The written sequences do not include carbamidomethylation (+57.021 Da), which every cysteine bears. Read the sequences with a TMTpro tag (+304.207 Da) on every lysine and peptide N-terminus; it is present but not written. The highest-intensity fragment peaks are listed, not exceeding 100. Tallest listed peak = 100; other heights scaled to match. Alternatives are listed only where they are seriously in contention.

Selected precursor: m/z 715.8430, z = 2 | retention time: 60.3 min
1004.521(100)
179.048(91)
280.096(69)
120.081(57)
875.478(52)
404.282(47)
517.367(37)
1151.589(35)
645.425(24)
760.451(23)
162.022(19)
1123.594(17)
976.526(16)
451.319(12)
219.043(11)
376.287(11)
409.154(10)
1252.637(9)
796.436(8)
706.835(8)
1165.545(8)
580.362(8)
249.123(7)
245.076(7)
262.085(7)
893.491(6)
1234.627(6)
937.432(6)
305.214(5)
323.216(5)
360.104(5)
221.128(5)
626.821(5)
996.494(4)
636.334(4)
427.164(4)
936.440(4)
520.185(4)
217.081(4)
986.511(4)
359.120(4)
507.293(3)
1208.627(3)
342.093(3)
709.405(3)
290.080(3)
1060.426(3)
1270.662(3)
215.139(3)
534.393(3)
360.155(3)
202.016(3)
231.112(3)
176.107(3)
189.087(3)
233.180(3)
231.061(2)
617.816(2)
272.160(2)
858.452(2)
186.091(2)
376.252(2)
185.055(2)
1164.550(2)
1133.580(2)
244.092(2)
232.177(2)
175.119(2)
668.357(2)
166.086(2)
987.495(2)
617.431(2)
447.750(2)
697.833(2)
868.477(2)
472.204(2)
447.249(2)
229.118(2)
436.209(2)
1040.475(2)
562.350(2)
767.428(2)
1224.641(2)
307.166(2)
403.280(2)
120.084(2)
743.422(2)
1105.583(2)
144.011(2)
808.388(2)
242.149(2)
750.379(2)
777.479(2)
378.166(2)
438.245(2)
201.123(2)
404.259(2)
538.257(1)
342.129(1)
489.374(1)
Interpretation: VLQDDEFTC
Estimated confidence: very strong, 99%
Lower-ranked matches: nothing close
Chemical formula: C55[13C]7H96N12[15N]2O22S
Precursor error: -0.4 ppm
Intensity explained: 77%
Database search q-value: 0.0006
Protein: Ryanodine receptor 2 (Ryr2, E9Q401)
Position in protein: 3828-3836
Taxon: Mus musculus
Peptide ends: one end was not made by the enzyme
Order not shown by the fragments: none
Peak assignments: 120.081 [imm F] | 179.048 [y1] | 217.081 [internal-DE-CO] | 221.128 [internal-FT-CO] | 231.061 [internal-DD] | 231.112 [internal-FT-H2O] | 242.149 [internal-LQ] | 244.092 [internal-QD] | 245.076 [internal-DE] | 249.123 [internal-FT] | 262.085 [y2-H2O] | 280.096 [y2] | 305.214 [tag ion] | 342.093 [internal-DDE-H2O] | 359.120 [internal-QDD] | 360.104 [internal-DDE] | 360.155 [internal-EFT-H2O] | 376.287 [a1] | 378.166 [internal-EFT] | 404.282 [b1] | 409.154 [y3-H2O] | 427.164 [y3] | 472.204 [internal-LQDD] | 489.374 [a2] | 517.367 [b2] | 617.431 [a3] | 645.425 [b3] | 706.835 [precursor-H2O^2+] | 743.422 [b4-NH3] | 760.451 [b4] | 858.452 [b5-NH3] | 875.478 [b5] | 976.526 [a6] | 986.511 [b6-H2O] | 987.495 [b6-NH3] | 1004.521 [b6] | 1123.594 [a7] | 1133.580 [b7-H2O] | 1151.589 [b7] | 1224.641 [a8] | 1234.627 [b8-H2O] | 1252.637 [b8]

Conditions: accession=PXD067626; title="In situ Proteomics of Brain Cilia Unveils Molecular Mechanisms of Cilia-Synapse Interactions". Source organism: Mus musculus. Conditions of this sample: extract: streptavidin-enriched biotinylated proteins; fraction: fraction 1. The protein sample was treated with trypsin for digestion. Peptide fragmentation: HCD.